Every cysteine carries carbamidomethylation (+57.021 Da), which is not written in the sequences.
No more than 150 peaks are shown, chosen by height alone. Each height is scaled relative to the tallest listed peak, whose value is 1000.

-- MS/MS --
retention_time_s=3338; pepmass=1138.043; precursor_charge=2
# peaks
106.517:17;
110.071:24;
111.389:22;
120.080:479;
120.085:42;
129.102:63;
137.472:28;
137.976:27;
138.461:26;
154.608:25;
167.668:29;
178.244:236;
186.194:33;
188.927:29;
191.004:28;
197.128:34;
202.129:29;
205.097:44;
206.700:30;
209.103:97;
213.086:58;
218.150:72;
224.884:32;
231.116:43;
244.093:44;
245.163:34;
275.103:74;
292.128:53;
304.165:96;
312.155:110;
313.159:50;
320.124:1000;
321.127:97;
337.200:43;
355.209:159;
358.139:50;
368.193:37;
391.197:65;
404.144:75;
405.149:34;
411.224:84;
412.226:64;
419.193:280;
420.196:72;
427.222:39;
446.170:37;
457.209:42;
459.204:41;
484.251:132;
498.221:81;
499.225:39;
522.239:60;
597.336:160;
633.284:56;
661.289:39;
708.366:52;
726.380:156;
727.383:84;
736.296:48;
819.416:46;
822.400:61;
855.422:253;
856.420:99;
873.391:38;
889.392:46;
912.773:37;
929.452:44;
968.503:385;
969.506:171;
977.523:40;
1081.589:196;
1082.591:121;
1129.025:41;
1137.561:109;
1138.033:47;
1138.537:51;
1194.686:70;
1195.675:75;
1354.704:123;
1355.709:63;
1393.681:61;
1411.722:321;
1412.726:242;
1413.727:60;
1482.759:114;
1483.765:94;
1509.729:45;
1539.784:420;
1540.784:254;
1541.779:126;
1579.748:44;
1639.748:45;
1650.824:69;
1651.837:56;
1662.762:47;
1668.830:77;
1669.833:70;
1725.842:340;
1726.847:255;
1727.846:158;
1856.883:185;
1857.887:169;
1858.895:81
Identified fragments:
ion	m/z
b3	320.124
imm. F	120.080
y14	1539.784
y8	968.503
y16	1725.842
y12	1411.722
b4	419.193
y16 M+1	1726.847
y14 M+1	1540.784
y7	855.422
y12 M+1	1412.726
y9	1081.589
y17	1856.883
y8 M+1	969.506
y17 M+1	1857.887
y5	597.336
y3	355.209
y16 M+2	1727.846
y6	726.380
y4	484.251
y14 M+2	1541.779
y11	1354.704
y9 M+1	1082.591
y13	1482.759
y7 M+1	856.420
b3 M+1	321.127
int HA	209.103
int GFV	304.165
y13 M+1	1483.765
y6 M+1	727.383
y17 M+2	1858.895
y15	1668.830
y2	218.150
b4 M+1	420.196
y15 M+1	1669.833
y15-18	1650.824
a4	391.197
y1-18	129.102
y11 M+1	1355.709
y12 M+2	1413.727
y15-18 M+1	1651.837
a3	292.128
y6-18	708.366
p^2 M+1	1138.537
b7	736.296
p^2	1138.033
int GF	205.097
int GEG	244.093
y3-18	337.200
int VM	231.116
p-18^2	1129.025
imm. H	110.071
Leading candidate: DGFVMGEGAGCLILEELEHAK
Confidence: firm
Elemental formula: C98H155N25O33S2
Intensity explained: 76%
Bond coverage: 16 of 20
From protein: 3-oxoacyl-[acyl-carrier-protein] synthase 2 (fabF, A0A2D3LI89)

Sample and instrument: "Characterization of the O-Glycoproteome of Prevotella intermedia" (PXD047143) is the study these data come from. Source organism: Prevotella intermedia ATCC 25611 = DSM 20706. Sample conditions: strain: ATCC 25611. Enzyme: trypsin. The instrument was Orbitrap Fusion Lumos, and the fragmentation method was HCD.